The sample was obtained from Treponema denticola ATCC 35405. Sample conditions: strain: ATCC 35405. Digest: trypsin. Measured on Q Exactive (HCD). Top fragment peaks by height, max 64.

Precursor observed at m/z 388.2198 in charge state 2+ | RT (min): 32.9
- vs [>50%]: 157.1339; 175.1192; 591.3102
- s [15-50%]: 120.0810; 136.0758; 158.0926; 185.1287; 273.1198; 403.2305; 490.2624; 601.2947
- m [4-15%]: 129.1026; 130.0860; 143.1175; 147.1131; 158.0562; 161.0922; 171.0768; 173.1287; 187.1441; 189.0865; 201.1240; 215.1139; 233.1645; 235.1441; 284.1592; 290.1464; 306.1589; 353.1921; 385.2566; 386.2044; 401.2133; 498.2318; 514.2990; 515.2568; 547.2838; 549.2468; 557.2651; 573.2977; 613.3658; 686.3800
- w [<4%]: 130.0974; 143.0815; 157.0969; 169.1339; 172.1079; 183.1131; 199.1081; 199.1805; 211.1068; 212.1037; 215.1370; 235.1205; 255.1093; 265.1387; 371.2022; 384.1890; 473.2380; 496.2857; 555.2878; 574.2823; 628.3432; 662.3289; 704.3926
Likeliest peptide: ALTSLDR (99%)
Modifications: none
Molecular formula: C32H58N10O12
Explained intensity: 63%
Protein's organism: Treponema denticola
Residues the ladder does not order: none
Assigned peaks: 157.1339 (a2); 158.0926 (y1-NH3); 161.0922 (internal TS-CO); 171.0768 (internal TS-H2O); 173.1287 (internal SL-CO); 175.1192 (y1); 183.1131 (internal SL-H2O); 185.1287 (b2); 187.1441 (internal LT-CO); 189.0865 (internal TS); 201.1240 (internal SL); 215.1370 (internal LT); 273.1198 (y2-NH3); 290.1464 (y2); 386.2044 (y3-NH3); 403.2305 (y3); 473.2380 (y4-NH3); 490.2624 (y4); 573.2977 (y5-H2O); 574.2823 (y5-NH3); 591.3102 (y5); 686.3800 (y6-H2O); 704.3926 (y6)